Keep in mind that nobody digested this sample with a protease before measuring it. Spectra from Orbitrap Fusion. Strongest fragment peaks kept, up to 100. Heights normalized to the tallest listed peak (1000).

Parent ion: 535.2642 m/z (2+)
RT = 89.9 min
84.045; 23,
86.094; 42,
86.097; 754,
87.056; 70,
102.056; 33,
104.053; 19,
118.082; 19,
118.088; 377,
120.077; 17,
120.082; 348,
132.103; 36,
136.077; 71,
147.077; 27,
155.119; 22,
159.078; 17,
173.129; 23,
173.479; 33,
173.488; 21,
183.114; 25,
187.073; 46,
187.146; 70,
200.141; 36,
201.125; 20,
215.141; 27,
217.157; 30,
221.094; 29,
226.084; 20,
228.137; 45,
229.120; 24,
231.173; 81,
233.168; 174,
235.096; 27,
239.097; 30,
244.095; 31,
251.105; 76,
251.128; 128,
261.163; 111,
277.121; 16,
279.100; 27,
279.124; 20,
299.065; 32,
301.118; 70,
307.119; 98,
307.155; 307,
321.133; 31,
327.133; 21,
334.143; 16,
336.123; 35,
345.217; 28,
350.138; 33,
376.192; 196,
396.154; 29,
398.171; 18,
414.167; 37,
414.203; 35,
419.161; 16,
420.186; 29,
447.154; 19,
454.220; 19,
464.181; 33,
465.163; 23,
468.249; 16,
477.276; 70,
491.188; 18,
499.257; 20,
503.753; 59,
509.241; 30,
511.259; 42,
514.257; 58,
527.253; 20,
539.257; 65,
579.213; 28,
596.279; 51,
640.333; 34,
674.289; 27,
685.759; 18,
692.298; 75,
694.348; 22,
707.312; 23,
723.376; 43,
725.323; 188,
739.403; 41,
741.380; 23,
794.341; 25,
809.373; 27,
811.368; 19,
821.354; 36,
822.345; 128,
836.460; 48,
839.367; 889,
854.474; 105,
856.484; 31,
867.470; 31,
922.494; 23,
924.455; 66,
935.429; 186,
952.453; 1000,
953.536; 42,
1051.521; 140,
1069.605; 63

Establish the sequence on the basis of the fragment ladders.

The precursor m/z of 535.2642 at charge 2+ translates to a neutral mass of 1068.514 Da.

y series read C-terminus first; origin at water plus a proton (19.018):
y1 118.088: +99.070 = V
y2 231.173: +113.085 = L/I
y3 345.217: +114.044 = N
y? 694.348: +349.131 = possibly W + Y (order not shown)
y? 809.373: +115.025 = D
Delta mass, final y ion to intact peptide (MH+): 260.15 = possibly F + L/I (order not shown)

Take a proton (1.007) as the start and read the b series from the N-terminus:
b2 261.163: +260.156 = possibly F + L/I (order not shown)
b3 376.192: +115.029 = D
b4 539.257: +163.065 = Y
b5 596.279: +57.022 = G
b6 725.323: +129.044 = E
b7 839.367: +114.044 = N
b8 952.453: +113.086 = L/I
Interval from the last b ion to the full peptide (MH+ less H2O): 99.06 = V

Result: [260.156 Da]DYGENLV, incomplete where a mass is shown. L is written for L/I.

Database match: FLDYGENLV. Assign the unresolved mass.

FL weighs 260.152, for the gap of 260.156.
The whole peptide comes to 1068.513 Da, against 1068.514 measured.

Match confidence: 99%
Annotation: 84.045 imm(E-H2O); 86.097 imm(L/I); 87.056 imm(N); 102.056 imm(E); 118.088 y1; 120.082 imm(F); 136.077 imm(Y); 159.078 int GE-CO; 187.073 int GE; 200.141 int NL-CO; 201.125 int LD-CO; 221.094 int YG; 226.084 int EN-H2O; 228.137 int NL; 229.120 int LD; 231.173 y2; 233.168 a2; 244.095 int EN; 251.105 int DY-CO; 261.163 b2; 279.100 int DY; 301.118 int GEN; 336.123 int DYG; 345.217 y3; 350.138 int YGE; 376.192 b3; 414.203 int GENL; 464.181 int YGEN; 511.259 a4; 514.257 y5-NH3; 539.257 b4; 596.279 b5; 694.348 y6; 707.312 b6-H2O; 725.323 b6; 809.373 y7; 811.368 a7; 821.354 b7-H2O; 822.345 b7-NH3; 839.367 b7; 924.455 a8; 935.429 b8-NH3; 952.453 b8